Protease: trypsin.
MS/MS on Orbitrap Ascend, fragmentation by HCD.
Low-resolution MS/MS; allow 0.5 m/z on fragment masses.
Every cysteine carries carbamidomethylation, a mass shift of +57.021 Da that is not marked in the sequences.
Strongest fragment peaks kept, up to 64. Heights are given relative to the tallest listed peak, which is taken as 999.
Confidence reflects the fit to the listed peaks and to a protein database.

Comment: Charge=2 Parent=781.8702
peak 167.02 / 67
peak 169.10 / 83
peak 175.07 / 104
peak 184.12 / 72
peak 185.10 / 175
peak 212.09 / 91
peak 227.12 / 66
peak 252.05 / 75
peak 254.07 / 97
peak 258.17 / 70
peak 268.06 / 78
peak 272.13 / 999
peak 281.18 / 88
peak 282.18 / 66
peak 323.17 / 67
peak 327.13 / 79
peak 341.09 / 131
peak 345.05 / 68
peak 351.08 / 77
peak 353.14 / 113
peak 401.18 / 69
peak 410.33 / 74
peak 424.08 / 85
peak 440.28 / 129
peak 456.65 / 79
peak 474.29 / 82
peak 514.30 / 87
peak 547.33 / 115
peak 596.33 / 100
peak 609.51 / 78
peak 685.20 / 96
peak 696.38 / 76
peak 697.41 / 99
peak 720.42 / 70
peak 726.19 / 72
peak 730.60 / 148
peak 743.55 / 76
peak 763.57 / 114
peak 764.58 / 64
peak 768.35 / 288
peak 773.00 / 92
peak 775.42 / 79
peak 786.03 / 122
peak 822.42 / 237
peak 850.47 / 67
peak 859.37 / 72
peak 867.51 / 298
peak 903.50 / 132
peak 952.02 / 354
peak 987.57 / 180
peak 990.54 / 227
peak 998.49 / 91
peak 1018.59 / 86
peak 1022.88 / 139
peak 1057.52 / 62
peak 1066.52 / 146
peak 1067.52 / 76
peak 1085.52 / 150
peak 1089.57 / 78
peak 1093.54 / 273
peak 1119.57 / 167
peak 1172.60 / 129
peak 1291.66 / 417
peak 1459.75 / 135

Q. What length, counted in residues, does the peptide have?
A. It contains 15 residues.

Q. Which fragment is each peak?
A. 185.10 is y(1) +R[+10.0083]; 282.18 is y(2) +P; 410.33 is y(3) +Q; 697.41 is y(6) +SAE; 768.35 is y(7) +A; 867.51 is y(8) +V; 998.49 is y(9) +M; 1085.52 is y(10) +S; 1172.60 is y(11) +S; 696.38 is b(7); 167.02 is y(1)-H2O; 850.47 is y(8)-NH3; 272.13 is b(3)-H2O; 547.33 is b(6)-H2O; 773.00 is precursor-H2O 2+

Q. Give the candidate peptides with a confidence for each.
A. TSTTSSMVASAEQPR[+10.0083] (high, 99%)

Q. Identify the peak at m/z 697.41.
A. That peak, m/z 697.41, is y(6): the last 6 residues (SAEQPR), charge 1+.

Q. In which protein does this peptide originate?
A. Protein phosphatase inhibitor 2 family member B (PPP1R2B, Q6NXS1), residues 19 to 33 (shared; other genes: 1).

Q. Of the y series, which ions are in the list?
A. y1, y2, y3, y6, y7, y8, y9, y10 and y11.